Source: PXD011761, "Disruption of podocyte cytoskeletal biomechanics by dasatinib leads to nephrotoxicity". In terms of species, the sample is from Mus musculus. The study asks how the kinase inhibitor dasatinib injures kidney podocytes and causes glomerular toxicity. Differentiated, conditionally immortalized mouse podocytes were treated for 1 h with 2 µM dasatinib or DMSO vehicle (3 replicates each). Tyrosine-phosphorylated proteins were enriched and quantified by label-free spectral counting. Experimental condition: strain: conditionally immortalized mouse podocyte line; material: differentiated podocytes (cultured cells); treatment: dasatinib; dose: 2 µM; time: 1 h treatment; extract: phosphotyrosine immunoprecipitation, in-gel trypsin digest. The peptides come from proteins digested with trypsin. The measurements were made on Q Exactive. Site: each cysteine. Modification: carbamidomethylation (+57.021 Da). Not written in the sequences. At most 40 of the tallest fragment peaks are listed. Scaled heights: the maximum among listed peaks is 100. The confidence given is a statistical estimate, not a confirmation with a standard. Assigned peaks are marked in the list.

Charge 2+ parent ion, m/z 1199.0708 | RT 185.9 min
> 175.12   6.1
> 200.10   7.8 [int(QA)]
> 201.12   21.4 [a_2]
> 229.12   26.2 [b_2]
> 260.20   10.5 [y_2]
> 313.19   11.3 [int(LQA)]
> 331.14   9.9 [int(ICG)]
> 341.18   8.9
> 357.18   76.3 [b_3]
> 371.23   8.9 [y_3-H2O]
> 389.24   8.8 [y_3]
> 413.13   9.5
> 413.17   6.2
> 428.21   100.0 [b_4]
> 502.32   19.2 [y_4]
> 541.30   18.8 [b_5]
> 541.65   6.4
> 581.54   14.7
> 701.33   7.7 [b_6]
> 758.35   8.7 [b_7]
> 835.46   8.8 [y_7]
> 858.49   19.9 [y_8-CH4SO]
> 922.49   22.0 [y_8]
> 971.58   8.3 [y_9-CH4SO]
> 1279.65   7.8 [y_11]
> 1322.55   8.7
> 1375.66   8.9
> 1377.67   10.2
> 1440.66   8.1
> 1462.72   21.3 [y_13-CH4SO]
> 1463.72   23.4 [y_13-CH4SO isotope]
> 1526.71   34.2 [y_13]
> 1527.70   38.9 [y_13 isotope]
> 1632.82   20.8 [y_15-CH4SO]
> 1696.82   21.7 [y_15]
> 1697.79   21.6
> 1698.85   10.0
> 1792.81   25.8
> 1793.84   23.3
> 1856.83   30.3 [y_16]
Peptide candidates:
- DLQAICGLSCDELSSM[Oxidation]VLELK [99%]
Modified residues: oxidation on M16
Chemical formula: C99H169N25O37S3
Error: -0.1 ppm
Intensity explained: 78%
Cleavages seen: 13 of 20
Organism: Mus musculus